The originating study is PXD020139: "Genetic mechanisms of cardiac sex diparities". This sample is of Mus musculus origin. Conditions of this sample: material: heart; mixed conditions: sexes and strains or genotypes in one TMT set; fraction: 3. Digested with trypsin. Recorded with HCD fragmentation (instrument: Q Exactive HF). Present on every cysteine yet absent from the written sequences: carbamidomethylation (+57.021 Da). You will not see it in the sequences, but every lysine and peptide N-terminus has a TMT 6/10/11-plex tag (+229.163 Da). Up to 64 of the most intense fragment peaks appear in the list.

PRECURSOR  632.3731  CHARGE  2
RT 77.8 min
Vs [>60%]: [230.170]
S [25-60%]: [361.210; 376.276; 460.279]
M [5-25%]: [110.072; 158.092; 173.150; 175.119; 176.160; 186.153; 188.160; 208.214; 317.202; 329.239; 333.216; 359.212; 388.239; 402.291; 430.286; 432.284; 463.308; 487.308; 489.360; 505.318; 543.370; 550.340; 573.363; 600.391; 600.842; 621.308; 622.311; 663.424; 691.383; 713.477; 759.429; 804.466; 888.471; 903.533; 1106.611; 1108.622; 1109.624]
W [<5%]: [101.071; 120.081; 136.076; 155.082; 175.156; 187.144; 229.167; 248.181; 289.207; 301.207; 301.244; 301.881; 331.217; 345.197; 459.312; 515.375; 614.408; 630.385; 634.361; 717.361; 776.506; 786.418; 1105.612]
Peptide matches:
1. MVIGEEK - 99%
Explained intensity: 47% | Cleavages seen: 6 of 6 | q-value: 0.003 | Protein: Phosphatidate cytidylyltransferase, mitochondrial (Tamm41, Q3TUH1) | Protein's organism: Mus musculus | Order not fixed by the main ion series: none
Interpreted peaks: 376.276 = y1+; 505.318 = y2+; 634.361 = y3+; 691.383 = y4+; 804.466 = y5+; 903.533 = y6+; 361.210 = b1+; 460.279 = b2+; 573.363 = b3+; 630.385 = b4+; 759.429 = b5+; 888.471 = b6+; 487.308 = y2-H2O+; 333.216 = a1+; 432.284 = a2+; 230.170 = intact tag